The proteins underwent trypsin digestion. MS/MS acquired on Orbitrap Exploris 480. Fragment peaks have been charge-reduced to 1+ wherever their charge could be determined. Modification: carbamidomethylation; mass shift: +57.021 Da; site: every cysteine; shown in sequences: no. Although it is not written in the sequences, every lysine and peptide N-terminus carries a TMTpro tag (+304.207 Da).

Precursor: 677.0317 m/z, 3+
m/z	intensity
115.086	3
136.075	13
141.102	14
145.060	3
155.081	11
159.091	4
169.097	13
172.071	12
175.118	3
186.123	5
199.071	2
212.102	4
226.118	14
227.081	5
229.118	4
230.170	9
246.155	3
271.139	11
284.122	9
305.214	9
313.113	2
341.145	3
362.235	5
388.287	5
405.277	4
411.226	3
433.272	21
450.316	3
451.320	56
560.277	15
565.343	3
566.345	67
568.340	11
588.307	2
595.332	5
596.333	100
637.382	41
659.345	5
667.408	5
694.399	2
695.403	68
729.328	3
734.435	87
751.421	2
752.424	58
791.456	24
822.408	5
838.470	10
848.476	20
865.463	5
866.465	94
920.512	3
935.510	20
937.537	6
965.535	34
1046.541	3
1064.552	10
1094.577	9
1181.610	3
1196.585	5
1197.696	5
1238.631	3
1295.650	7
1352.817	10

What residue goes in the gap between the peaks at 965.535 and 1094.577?
Taking the difference yields 129.042, in agreement with glutamate (E), residue mass 129.043.

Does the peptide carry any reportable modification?
Modifications to report: none.

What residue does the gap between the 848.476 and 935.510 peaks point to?
The spacing of 87.034 matches serine (S), whose residue mass is 87.032.

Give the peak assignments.
imm(Y) = 136.075; internal PA-28 = 141.102; internal SG = 145.060; internal GP = 155.081; internal PA = 169.097; internal GN = 172.071; internal GGP = 212.102; internal GPA = 226.118; internal VE = 229.118; internal VGN = 271.139; internal PAD = 284.122; cleaved tag = 305.214; internal GPAD = 341.145; b1 = 362.235; a2 = 405.277; b2 = 433.272; y1 = 451.320; y2 = 566.345; a3 = 568.340; b3 = 596.333; y3 = 637.382; a4 = 667.408; b4 = 695.403; y4 = 734.435; b5 = 752.424; y5 = 791.456; a6 = 838.470; y6 = 848.476; b6 = 866.465; y7 = 935.510; a7 = 937.537; b7 = 965.535; y8-18 = 1046.541; y8 = 1064.552; b8 = 1094.577; b9 = 1181.610; b10 = 1238.631; b11 = 1295.650

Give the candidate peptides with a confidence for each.
GAYVGNVESGGPADK, probability 99%

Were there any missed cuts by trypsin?
It has none.